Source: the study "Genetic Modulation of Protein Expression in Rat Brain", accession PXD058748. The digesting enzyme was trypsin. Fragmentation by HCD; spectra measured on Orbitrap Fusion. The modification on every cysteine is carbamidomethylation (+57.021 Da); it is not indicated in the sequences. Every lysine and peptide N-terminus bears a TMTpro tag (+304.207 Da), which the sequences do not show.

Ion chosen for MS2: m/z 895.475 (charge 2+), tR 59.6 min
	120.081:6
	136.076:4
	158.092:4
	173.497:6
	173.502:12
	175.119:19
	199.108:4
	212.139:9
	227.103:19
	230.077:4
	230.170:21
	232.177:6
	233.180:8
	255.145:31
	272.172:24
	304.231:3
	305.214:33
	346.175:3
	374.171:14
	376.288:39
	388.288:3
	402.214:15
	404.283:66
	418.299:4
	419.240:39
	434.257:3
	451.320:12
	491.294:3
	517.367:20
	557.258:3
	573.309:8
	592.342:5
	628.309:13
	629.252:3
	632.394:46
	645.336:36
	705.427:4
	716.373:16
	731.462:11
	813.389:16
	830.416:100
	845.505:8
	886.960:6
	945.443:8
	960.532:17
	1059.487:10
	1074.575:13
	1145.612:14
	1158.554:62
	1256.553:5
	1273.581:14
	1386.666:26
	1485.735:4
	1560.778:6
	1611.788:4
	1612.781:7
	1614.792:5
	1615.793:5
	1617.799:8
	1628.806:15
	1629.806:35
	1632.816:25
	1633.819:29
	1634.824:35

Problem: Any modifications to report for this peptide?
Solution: Negative.

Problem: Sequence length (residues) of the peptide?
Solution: Residue count: 13.

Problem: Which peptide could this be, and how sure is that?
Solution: VLDVNDNAPEFPR (prob. 99%)

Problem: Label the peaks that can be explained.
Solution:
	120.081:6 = F immonium
	136.076:4 = ?
	158.092:4 = y1-NH3
	173.497:6 = ?
	173.502:12 = ?
	175.119:19 = y1
	199.108:4 = int(PE-CO)
	212.139:9 = ?
	227.103:19 = int(PE)
	230.077:4 = int(ND)
	230.170:21 = ?
	232.177:6 = ?
	233.180:8 = ?
	255.145:31 = y2-NH3
	272.172:24 = y2
	304.231:3 = ?
	305.214:33 = cleaved tag
	346.175:3 = ?
	374.171:14 = int(PEF)
	376.288:39 = a1
	388.288:3 = ?
	402.214:15 = y3-NH3
	404.283:66 = b1
	418.299:4 = ?
	419.240:39 = y3
	434.257:3 = ?
	451.320:12 = ?
	491.294:3 = ?
	517.367:20 = b2
	557.258:3 = ?
	573.309:8 = ?
	592.342:5 = ?
	628.309:13 = y5-NH3
	629.252:3 = ?
	632.394:46 = b3
	645.336:36 = y5
	705.427:4 = ?
	716.373:16 = y6
	731.462:11 = b4
	813.389:16 = y7-NH3
	830.416:100 = y7
	845.505:8 = b5
	886.960:6 = precursor-NH3²⁺
	945.443:8 = y8
	960.532:17 = b6
	1059.487:10 = y9
	1074.575:13 = b7
	1145.612:14 = b8
	1158.554:62 = y10
	1256.553:5 = y11-NH3
	1273.581:14 = y11
	1386.666:26 = y12
	1485.735:4 = ?
	1560.778:6 = ?
	1611.788:4 = ?
	1612.781:7 = ?
	1614.792:5 = ?
	1615.793:5 = ?
	1617.799:8 = ?
	1628.806:15 = ?
	1629.806:35 = ?
	1632.816:25 = ?
	1633.819:29 = ?
	1634.824:35 = ?

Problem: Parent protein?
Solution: Cadherin-20 (Cdh20, Q5DWV1), residues 484 to 496.

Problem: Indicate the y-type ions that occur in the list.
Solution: y1, y2, y3, y5, y6, y7, y8, y9, y10, y11 and y12.